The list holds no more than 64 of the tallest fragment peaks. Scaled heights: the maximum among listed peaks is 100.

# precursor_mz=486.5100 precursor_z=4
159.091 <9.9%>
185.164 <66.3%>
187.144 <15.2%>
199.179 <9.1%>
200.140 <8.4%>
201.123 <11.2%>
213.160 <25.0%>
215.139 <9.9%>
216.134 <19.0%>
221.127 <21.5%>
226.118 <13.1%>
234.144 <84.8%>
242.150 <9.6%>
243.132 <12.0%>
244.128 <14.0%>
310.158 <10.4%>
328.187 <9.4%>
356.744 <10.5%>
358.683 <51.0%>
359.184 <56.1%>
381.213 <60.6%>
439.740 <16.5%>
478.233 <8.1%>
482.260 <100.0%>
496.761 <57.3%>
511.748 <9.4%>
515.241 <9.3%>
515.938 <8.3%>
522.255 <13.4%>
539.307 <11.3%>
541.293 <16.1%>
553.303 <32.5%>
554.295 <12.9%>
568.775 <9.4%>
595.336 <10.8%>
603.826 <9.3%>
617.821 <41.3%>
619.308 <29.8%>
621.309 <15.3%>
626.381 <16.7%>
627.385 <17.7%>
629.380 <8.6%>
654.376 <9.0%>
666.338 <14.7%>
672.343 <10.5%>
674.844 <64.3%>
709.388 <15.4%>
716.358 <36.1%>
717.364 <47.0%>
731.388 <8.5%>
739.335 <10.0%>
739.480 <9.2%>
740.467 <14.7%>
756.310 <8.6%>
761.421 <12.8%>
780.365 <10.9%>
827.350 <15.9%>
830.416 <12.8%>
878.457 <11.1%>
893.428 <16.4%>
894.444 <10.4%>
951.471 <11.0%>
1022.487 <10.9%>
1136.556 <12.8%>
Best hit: VIDKN[Deamidated]GIHNLENITFSK, fairly high
Modified residues: deamidation on N5
Theoretical neutral mass: 1942.0160 Da
Matched intensity: 49%
Protein match: Proteasome subunit beta (Psmb2, G3H9V0)
Position in protein: 182-198
Annotation: 482.26 y4 | 234.14 y2 | 185.16 a2 | 674.84 b12 2+ | 381.21 y3 | 496.76 b9 2+ | 617.82 b11 2+ | 553.30 b10 2+ | 213.16 b2 | 216.13 y2-H2O | 439.74 b8 2+ | 709.39 y6 | 187.14 int IT-CO | 666.34 b12-NH3 2+ | 244.13 int DK | 243.13 int LE | 215.14 int IT | 328.19 b3 | 731.39 b13 2+

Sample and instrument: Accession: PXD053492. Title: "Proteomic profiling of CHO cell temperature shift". The sample material stems from Cricetulus griseus. Sample conditions: strain: CHO-K1 (monoclonal antibody producing); material: cells; medium: SFM-II; treatment: temperature shift to 31 °C. Protein cleavage by trypsin. Spectra were acquired by HCD fragmentation; the instrument was Orbitrap Eclipse.